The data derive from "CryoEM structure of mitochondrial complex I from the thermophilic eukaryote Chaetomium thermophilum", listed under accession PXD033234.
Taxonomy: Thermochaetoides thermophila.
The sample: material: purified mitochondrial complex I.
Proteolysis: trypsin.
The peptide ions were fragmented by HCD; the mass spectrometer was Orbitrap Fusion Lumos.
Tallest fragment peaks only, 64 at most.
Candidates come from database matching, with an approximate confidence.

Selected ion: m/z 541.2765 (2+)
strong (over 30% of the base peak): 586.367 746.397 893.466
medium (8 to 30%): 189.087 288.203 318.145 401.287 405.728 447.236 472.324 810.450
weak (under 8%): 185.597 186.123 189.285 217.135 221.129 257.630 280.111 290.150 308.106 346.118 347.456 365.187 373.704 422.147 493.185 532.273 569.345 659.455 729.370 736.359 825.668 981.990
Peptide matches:
- STFC(+57.02)NALLR [confident]
PTMs: carbamidomethylation on C4; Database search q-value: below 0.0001; Taxon: Chaetomium thermophilum; Neutral mass: 1080.538 Da; Residues whose order the peaks leave open: S1-T2, L8-R9
Labelled peaks:
| m/z | ion |
|---|---|
| 288.20 | y_2 |
| 401.29 | y_3 |
| 472.32 | y_4 |
| 586.37 | y_5 |
| 746.40 | y_6 |
| 373.70 | y_6++ |
| 893.47 | y_7 |
| 447.24 | y_7++ |
| 189.09 | b_2 |
| 569.35 | y_5-NH3 |
| 729.37 | y_6-NH3 |
| 365.19 | y_6-NH3++ |
| 318.15 | b_3-H2O |
| 532.27 | parent-H2O++ |
| 280.11 | internal FC(+57.02)-CO |
| 308.11 | internal FC(+57.02) |
| 346.12 | internal C(+57.02)NA |
| 422.15 | internal FC(+57.02)N |
| 493.19 | internal FC(+57.02)NA |